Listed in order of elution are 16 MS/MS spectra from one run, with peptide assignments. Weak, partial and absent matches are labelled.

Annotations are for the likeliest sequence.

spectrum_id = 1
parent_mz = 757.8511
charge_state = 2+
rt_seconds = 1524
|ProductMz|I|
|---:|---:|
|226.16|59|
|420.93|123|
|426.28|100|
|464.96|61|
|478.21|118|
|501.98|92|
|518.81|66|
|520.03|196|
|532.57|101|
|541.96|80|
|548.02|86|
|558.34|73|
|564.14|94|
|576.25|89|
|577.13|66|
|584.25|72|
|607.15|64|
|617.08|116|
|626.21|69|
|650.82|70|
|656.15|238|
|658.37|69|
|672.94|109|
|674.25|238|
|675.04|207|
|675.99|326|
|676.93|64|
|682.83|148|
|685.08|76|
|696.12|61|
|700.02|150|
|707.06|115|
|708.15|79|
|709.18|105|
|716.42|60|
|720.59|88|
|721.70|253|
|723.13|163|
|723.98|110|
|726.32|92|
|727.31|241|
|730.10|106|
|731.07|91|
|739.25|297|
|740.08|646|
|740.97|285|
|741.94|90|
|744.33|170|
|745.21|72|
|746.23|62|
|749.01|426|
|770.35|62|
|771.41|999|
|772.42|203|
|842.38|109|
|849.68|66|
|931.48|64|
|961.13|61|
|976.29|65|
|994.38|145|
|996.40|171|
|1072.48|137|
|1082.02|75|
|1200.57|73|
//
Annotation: 674.25: y6 | 771.41: y7 | 842.38: y8 | 1072.48: y10 | 1200.57: y11 | 558.34: b5 | 744.33: b7 | 426.28: b4-NH3 | 656.15: b6-NH3 | 726.32: b7-H2O | 727.31: b7-NH3 | 749.01: precursor-H2O++ | 745.21: b7 iso1 | 772.42: y7 iso1
Putative peptide: QGEQDDAPPTTVEK
Probability correct: 99%
Alternatives: nothing close
Chemical formula: C62H99N17O27
Theoretical neutral mass: 1513.6896 Da
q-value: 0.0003
Measured neutral mass: 1513.688 Da

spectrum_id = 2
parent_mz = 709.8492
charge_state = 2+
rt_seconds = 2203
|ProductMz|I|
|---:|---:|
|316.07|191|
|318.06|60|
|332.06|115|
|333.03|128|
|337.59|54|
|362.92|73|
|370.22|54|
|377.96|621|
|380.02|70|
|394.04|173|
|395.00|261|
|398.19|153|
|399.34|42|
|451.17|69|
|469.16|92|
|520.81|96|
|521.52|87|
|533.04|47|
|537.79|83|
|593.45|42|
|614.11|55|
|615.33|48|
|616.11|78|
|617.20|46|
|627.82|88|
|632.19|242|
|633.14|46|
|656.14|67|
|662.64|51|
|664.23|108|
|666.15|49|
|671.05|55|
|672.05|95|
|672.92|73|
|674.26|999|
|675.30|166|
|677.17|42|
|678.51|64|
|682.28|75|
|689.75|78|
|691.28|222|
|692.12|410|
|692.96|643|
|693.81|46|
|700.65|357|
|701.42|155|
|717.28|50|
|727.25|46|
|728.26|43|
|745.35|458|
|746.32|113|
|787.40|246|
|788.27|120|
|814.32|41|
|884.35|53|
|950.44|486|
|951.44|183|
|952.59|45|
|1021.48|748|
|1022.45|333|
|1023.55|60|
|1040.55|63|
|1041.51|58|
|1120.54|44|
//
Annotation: 318.06: y3 | 674.26: y7 | 337.59: y7++ | 787.40: y8 | 950.44: y9 | 1021.48: y10 | 1120.54: y11 | 398.19: b4 | 469.16: b5 | 632.19: b6 | 745.35: b7 | 451.17: b5-H2O | 370.22: a4 | 700.65: precursor-H2O++ | 399.34: b4 iso1 | 633.14: b6 iso1 | 675.30: y7 iso1 | 746.32: b7 iso1 | 788.27: y8 iso1 | 951.44: y9 iso1 | 1022.45: y10 iso1
Putative peptide: SPNVAYIPSGDNGK
Probability correct: 99%
Alternatives: nothing close
Chemical formula: C61H95N17O22
Theoretical neutral mass: 1417.6838 Da
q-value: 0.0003
Measured neutral mass: 1417.684 Da

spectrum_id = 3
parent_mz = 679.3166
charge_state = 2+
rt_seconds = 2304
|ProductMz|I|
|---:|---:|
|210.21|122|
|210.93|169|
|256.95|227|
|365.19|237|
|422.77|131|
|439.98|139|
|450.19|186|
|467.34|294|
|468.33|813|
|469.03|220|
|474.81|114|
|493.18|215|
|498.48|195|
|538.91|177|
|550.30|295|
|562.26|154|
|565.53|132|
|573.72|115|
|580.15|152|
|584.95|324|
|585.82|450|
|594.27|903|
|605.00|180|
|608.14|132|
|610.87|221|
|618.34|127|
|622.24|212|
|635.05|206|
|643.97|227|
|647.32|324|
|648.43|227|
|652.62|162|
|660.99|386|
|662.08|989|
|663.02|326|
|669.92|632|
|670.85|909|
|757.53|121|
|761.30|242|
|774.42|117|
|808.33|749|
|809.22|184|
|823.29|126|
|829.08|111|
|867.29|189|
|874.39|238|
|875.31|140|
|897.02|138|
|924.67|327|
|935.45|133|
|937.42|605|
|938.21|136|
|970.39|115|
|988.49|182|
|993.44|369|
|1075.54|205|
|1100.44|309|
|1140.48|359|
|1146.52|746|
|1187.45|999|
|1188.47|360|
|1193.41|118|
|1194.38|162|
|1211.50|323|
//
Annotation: 365.19: y3 | 493.18: y4 | 622.24: y5 | 808.33: y7 | 937.42: y8 | 1100.44: y9 | 1187.45: y10 | 594.27: y10++ | 643.97: y11++ | 550.30: b5 | 993.44: b9 | 1140.48: b10 | 1211.50: b11 | 1193.41: b11-H2O | 809.22: y7 iso1 | 1188.47: y10 iso1
Putative peptide: AVSYEEGEQFAK
Probability correct: 99%
Alternatives: nothing close
Chemical formula: C60H88N14O22
Theoretical neutral mass: 1356.6198 Da
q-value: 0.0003
Measured neutral mass: 1356.619 Da

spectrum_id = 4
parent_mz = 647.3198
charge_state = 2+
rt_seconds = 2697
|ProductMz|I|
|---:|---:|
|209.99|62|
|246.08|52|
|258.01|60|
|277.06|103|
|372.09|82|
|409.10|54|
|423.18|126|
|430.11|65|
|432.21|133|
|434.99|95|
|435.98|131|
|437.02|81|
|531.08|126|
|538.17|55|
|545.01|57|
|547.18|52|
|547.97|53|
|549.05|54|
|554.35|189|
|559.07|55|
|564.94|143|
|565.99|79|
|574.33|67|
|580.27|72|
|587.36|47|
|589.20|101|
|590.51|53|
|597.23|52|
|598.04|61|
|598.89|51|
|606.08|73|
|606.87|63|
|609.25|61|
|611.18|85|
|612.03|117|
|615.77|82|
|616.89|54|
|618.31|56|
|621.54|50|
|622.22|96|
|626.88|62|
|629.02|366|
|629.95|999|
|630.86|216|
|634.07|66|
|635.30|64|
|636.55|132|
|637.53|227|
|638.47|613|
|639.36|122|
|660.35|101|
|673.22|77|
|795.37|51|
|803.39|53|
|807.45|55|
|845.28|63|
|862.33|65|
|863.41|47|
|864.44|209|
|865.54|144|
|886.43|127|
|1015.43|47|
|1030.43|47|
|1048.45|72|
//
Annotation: 246.08: y2 | 432.21: y4 | 531.08: y5 | 660.35: y6 | 807.45: y7 | 864.44: y8 | 554.35: y10++ | 612.03: y11++ | 430.11: b4 | 634.07: b6 | 862.33: b8 | 1048.45: b10 | 845.28: b8-NH3 | 1030.43: b10-H2O | 638.47: precursor-H2O++ | 865.54: y8 iso1
Putative peptide: ADNEGFEVSVVK
Probability correct: 99%
Alternatives: nothing close
Chemical formula: C56H88N14O21
Theoretical neutral mass: 1292.6248 Da
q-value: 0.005
Measured neutral mass: 1292.625 Da

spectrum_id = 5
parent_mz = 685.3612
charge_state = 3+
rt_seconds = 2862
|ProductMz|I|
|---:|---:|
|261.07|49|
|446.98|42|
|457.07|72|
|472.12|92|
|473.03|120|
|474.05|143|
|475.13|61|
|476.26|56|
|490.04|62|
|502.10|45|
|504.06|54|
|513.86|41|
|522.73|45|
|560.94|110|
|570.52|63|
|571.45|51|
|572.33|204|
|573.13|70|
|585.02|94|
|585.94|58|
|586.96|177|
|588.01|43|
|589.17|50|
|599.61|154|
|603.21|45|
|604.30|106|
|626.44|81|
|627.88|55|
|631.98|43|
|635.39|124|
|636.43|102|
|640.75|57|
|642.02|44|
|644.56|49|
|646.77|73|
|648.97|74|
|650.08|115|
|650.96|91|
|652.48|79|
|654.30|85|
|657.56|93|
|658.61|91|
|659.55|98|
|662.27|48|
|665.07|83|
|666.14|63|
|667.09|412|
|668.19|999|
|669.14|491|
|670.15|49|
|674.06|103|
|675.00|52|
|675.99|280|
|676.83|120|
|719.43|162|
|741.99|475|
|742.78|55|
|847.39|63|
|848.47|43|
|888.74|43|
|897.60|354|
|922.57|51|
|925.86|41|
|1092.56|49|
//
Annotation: 261.07: y3 | 572.33: y6 | 719.43: y7 | 847.39: y8 | 654.30: y12++ | 635.39: b7 | 560.94: b11++ | 604.30: b12++ | 668.19: b13++ | 741.99: b14++ | 897.60: b17++ | 659.55: b13-H2O++ | 848.47: y8 iso1
Putative peptide: RPAAAPAIEDQSQFPTLGGK
Probability correct: 99%
Alternatives: nothing close
Chemical formula: C90H144N26O29
Theoretical neutral mass: 2053.0593 Da
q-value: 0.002
Measured neutral mass: 2053.062 Da

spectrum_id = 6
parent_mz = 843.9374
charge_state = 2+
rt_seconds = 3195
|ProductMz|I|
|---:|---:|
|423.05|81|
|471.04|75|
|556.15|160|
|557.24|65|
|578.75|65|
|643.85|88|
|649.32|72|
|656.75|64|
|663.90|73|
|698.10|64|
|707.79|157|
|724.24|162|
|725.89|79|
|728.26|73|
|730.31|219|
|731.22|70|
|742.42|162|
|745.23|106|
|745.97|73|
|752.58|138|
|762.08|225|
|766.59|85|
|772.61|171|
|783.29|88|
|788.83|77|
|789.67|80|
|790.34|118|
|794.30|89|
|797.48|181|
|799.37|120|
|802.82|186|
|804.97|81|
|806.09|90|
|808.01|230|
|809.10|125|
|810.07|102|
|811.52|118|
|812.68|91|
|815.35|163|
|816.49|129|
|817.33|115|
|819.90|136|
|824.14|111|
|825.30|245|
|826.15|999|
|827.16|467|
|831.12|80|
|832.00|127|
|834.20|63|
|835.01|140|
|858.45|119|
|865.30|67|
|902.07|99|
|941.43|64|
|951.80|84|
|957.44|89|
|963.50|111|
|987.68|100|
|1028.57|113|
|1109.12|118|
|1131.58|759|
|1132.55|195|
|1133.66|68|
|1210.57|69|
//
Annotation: 752.58: y6 | 963.50: y8 | 1131.58: y10 | 556.15: b5 | 724.24: b7 | 835.01: precursor-H2O++ | 557.24: b5 iso1 | 1132.55: y10 iso1
Putative peptide: IIEEAPAPNVTTEFR
Probability correct: 90%
Alternatives: nothing close
Chemical formula: C75H119N19O25
Theoretical neutral mass: 1685.8625 Da
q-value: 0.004
Measured neutral mass: 1685.860 Da

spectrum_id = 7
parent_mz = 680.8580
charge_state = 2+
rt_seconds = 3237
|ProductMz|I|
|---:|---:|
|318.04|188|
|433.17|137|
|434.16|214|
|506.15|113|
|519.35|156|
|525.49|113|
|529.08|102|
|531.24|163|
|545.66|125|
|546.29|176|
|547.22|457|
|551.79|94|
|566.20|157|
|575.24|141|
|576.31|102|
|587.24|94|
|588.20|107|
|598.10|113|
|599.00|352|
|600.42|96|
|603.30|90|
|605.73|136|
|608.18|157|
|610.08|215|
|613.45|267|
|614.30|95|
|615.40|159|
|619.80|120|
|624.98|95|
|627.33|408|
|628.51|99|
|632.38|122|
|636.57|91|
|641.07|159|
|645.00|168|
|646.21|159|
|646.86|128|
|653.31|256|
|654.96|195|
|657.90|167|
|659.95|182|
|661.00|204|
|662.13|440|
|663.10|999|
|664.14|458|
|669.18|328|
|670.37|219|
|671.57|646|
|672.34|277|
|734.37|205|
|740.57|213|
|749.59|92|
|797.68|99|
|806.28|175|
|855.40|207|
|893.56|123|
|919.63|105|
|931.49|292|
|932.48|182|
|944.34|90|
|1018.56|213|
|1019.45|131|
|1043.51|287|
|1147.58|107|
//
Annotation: 318.04: y3 | 627.33: y6 | 740.57: y7 | 855.40: y8 | 1018.56: y9 | 1147.58: y10 | 506.15: b5 | 734.37: b7 | 944.34: b9 | 1043.51: b10 | 603.30: b6-H2O | 671.57: precursor-H2O++ | 628.51: y6 iso1 | 1019.45: y9 iso1
Putative peptide: AAAEYDLPLVGNK
Probability correct: 99%
Alternatives: nothing close
Chemical formula: C61H97N15O20
Theoretical neutral mass: 1359.7034 Da
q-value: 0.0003
Measured neutral mass: 1359.701 Da

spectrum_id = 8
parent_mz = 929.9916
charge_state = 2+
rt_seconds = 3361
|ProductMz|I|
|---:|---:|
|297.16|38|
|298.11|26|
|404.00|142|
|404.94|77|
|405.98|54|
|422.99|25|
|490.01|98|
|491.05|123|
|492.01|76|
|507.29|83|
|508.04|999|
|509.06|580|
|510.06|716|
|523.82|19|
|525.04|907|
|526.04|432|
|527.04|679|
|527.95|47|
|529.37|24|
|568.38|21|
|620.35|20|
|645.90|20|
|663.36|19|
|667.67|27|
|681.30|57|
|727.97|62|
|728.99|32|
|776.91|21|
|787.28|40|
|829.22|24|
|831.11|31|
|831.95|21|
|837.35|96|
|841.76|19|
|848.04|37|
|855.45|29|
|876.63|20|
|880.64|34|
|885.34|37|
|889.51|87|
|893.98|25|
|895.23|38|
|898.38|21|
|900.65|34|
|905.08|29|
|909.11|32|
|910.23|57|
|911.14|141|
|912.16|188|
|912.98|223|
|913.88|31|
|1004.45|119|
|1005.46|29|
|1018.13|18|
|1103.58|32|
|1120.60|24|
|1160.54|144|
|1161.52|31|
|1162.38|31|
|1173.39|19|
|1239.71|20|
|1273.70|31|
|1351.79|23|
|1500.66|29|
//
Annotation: 620.35: y6 | 889.51: y9 | 1004.45: y10 | 1103.58: y11 | 1160.54: y12 | 1273.70: y13 | 855.45: b10 | 1239.71: b14 | 568.38: b7-H2O | 681.30: b8-H2O | 837.35: b10-H2O | 1005.46: y10 iso1 | 1161.52: y12 iso1
Putative peptide: ATVTAAALGVDPTAASSDIK
Probability correct: 90%
Alternatives: nothing close
Chemical formula: C79H135N21O30
Theoretical neutral mass: 1857.9684 Da
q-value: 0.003
Measured neutral mass: 1857.969 Da

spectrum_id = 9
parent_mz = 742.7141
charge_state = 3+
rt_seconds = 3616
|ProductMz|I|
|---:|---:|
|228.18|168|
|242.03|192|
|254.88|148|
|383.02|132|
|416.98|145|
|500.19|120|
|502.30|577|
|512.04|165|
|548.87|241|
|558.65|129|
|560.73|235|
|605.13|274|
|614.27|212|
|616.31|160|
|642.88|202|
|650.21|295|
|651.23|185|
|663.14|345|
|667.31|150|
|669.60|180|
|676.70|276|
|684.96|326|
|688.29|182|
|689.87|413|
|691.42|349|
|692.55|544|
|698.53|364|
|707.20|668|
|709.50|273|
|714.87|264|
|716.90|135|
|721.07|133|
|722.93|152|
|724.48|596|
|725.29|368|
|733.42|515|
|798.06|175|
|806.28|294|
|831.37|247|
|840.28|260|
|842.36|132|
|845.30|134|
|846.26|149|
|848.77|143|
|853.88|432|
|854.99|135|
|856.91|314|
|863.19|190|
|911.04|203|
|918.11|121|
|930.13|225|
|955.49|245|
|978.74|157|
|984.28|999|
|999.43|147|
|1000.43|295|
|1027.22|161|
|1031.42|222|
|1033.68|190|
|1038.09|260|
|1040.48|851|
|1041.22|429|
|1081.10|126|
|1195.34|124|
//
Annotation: 502.30: y4 | 831.37: y7 | 614.27: y11++ | 999.43: b8 | 500.19: b8++ | 548.87: b9++ | 663.14: b11++ | 698.53: b12++ | 806.28: b14++ | 863.19: b15++ | 984.28: b17++ | 1040.48: b18++ | 853.88: b15-H2O++ | 911.04: b16-H2O++ | 1031.42: y9 or b18-H2O++
Putative peptide: HVIYIEDEPVEADTLNQLK
Probability correct: 99%
Alternatives: nothing close
Chemical formula: C99H156N24O34
Theoretical neutral mass: 2225.1216 Da
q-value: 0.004
Measured neutral mass: 2225.120 Da

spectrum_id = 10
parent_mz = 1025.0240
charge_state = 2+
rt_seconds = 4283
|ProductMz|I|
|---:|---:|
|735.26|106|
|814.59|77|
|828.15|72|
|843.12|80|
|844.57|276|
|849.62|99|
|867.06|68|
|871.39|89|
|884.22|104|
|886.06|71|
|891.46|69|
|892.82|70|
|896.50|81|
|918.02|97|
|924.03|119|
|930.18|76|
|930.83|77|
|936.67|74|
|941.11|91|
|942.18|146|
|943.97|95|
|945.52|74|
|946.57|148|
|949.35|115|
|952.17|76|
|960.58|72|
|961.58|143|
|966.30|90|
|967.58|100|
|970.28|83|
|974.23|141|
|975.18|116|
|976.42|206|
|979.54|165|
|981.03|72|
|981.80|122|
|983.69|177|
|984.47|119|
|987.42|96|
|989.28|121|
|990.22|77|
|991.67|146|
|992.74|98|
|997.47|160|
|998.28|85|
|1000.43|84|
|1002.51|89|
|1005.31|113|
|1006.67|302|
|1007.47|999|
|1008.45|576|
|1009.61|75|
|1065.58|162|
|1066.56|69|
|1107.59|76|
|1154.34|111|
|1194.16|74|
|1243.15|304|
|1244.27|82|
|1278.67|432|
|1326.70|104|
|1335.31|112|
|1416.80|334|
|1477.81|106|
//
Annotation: 735.26: y6 | 1065.58: y9 | 1477.81: y13 | 814.59: b8 | 871.39: b9 | 1066.56: y9 iso1
Putative peptide: ASNLADNQGLGC[+57.0215]IALQYIK
Probability correct: 90%
Alternatives: nothing close
Chemical formula: C88H145N25O29S
Theoretical neutral mass: 2048.0361 Da
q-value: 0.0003
Measured neutral mass: 2048.033 Da

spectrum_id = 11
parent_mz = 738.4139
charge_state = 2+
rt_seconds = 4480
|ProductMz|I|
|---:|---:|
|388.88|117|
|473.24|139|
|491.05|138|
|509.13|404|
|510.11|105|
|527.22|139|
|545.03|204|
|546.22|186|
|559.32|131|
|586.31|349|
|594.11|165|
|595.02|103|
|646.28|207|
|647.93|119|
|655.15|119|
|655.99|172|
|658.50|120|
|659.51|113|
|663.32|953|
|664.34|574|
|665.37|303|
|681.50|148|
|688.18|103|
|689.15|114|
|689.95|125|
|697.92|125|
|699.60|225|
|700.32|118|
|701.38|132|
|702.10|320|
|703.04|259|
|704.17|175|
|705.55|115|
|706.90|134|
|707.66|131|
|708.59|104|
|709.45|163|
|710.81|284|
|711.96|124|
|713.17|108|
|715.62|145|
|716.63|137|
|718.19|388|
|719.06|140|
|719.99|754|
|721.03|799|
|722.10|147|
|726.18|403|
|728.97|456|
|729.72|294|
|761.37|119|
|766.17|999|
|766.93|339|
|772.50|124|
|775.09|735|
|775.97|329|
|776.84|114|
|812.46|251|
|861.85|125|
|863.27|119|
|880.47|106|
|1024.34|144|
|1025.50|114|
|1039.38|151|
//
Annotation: 473.24: y4 | 586.31: y5 | 699.60: y6 | 812.46: y7 | 681.50: y6-H2O | 646.28: b7-H2O | 729.72: precursor-H2O++
Putative peptide: YGTDGGLLLLQLGR
Probability correct: 75%
Alternatives: other (prob. 25%)
Measured neutral mass: 1474.813 Da

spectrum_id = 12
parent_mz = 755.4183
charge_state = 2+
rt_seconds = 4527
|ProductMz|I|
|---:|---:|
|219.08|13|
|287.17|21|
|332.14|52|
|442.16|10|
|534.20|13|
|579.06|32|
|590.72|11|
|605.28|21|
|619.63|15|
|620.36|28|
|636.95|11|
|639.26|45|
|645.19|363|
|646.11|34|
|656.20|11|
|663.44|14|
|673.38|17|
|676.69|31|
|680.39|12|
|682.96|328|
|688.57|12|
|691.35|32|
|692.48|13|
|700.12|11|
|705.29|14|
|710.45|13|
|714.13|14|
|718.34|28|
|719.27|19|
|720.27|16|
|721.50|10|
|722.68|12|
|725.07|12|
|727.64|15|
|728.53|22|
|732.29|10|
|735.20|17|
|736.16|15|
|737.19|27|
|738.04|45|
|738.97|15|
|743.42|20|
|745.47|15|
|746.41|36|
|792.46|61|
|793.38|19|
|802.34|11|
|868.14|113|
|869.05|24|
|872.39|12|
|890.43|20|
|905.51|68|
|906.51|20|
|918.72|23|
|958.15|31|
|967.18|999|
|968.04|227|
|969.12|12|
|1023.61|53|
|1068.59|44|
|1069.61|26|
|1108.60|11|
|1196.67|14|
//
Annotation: 620.36: y6 | 691.35: y7 | 792.46: y8 | 905.51: y9 | 1068.59: y10 | 605.28: b5 | 718.34: b6 | 746.41: precursor-H2O++ | 692.48: y7 iso1 | 793.38: y8 iso1 | 906.51: y9 iso1 | 1069.61: y10 iso1
Putative peptide: IAEQYITAFAALAK
Probability correct: 90%
Alternatives: nothing close
Chemical formula: C71H112N16O20
Theoretical neutral mass: 1508.8239 Da
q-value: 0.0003
Measured neutral mass: 1508.822 Da

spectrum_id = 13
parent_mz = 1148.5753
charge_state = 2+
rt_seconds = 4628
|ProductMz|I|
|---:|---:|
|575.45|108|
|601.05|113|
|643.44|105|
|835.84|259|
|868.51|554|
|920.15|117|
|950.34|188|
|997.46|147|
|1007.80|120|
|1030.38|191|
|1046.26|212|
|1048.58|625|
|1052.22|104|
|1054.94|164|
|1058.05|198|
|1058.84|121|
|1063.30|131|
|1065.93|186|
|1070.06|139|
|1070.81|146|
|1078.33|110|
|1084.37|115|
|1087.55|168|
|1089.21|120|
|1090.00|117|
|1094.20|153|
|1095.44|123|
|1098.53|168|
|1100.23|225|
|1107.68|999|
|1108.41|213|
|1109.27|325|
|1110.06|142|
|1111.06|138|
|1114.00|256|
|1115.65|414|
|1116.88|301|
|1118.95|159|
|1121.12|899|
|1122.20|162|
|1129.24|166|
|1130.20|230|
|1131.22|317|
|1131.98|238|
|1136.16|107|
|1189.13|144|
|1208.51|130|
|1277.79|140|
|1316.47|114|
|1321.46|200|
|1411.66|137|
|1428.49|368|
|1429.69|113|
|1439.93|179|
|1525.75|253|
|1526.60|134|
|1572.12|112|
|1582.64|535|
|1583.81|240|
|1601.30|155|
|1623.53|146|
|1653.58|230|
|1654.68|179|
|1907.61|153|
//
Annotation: 575.45: y4 | 1428.49: y12 | 1582.64: y14 | 1653.58: y15 | 1048.58: y19++ | 643.44: b6 | 868.51: y7 or b9 | 1411.66: b14-NH3 or y12-NH3 | 1525.75: y13 or b15 | 1429.69: y12 iso1 | 1583.81: y14 iso1 | 1654.68: y15 iso1
Putative peptide: LSPVFVAGPNMDEAPPVWVDR
Probability correct: 98%
Alternatives: nothing close
Chemical formula: C105H158N26O30S
Theoretical neutral mass: 2295.1358 Da
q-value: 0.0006
Measured neutral mass: 2295.136 Da

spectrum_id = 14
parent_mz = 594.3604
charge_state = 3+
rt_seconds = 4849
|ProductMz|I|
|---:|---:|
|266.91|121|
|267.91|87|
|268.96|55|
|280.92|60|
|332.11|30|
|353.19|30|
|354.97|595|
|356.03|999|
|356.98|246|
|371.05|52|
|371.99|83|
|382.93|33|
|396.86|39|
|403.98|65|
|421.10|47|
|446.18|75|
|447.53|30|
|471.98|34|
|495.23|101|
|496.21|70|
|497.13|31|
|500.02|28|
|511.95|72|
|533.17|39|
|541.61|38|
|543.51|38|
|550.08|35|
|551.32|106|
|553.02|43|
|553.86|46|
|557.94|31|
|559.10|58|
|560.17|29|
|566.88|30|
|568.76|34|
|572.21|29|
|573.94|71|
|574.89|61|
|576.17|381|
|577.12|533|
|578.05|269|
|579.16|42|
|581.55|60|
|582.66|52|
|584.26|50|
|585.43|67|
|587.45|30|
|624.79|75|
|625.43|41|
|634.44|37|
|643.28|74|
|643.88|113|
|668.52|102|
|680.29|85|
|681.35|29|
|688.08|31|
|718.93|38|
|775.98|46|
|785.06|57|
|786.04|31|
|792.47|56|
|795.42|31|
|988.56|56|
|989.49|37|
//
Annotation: 446.18: y4 | 533.17: y5 | 266.91: y5++ | 680.29: y6 | 785.06: y15++ | 792.47: b8 | 988.56: b10 | 551.32: b11++ | 668.52: b13++ | 495.23: y9++ or b10++ | 681.35: y6 iso1
Putative peptide: VLGIIPQAPVLFSGTIR
Probability correct: 90%
Alternatives: nothing close
Chemical formula: C84H141N21O21
Theoretical neutral mass: 1780.0611 Da
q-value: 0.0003
Measured neutral mass: 1780.059 Da

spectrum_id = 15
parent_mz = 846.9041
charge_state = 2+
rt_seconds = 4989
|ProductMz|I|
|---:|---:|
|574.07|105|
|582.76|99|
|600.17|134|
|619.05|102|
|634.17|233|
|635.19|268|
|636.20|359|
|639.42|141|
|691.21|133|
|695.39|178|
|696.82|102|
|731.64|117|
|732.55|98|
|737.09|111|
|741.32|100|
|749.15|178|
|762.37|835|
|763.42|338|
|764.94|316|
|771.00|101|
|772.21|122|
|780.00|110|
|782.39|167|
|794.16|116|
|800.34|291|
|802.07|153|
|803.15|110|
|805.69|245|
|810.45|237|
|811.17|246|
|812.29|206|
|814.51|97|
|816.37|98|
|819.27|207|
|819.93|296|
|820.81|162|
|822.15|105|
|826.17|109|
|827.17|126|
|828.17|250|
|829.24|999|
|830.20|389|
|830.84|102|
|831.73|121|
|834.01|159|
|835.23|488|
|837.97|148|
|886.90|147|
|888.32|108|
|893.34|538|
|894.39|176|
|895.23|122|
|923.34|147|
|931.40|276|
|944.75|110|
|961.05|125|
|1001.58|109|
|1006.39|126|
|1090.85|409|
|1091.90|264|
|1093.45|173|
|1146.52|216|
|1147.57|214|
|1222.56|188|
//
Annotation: 762.37: y6 | 893.34: y7 | 1006.39: y8 | 1093.45: y9 | 1222.56: y10 | 600.17: b5 | 800.34: b7 | 931.40: b8 | 782.39: b7-H2O | 837.97: precursor-H2O++ | 763.42: y6 iso1 | 894.39: y7 iso1
Putative peptide: IDEIESLMPIMDMR
Probability correct: 90%
Alternatives: nothing close
Chemical formula: C71H121N17O24S3
Theoretical neutral mass: 1691.7933 Da
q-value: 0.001
Measured neutral mass: 1691.794 Da

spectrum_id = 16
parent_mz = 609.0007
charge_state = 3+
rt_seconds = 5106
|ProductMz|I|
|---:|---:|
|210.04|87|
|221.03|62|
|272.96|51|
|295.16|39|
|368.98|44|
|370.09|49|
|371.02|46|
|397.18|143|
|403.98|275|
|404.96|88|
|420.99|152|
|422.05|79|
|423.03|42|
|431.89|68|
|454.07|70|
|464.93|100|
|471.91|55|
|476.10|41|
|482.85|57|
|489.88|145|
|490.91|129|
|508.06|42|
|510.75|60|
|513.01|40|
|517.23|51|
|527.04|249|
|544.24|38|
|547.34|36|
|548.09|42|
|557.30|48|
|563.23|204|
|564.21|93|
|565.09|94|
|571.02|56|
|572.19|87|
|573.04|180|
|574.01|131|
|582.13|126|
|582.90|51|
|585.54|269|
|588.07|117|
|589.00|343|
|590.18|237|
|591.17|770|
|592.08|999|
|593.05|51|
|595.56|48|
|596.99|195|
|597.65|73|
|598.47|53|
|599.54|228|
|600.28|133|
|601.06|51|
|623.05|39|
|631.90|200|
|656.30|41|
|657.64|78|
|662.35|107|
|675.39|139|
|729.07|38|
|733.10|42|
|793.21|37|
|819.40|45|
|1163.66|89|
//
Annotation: 563.23: y5 | 662.35: y6 | 397.18: y7++ | 656.30: b7 | 819.40: b8 | 1163.66: b11 | 582.13: b11++ | 631.90: b12++ | 675.39: b13++ | 585.54: y10++ or b6 | 564.21: y5 iso1
Putative peptide: IGTTVLAYVNMVSSTLR
Probability correct: 90%
Alternatives: nothing close
Chemical formula: C80H137N21O25S
Theoretical neutral mass: 1823.9815 Da
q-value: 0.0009
Measured neutral mass: 1823.980 Da

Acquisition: Proteins were subjected to digestion with trypsin. Fragment ions were generated by CID. Low-resolution MS/MS; allow 0.5 m/z on fragment masses.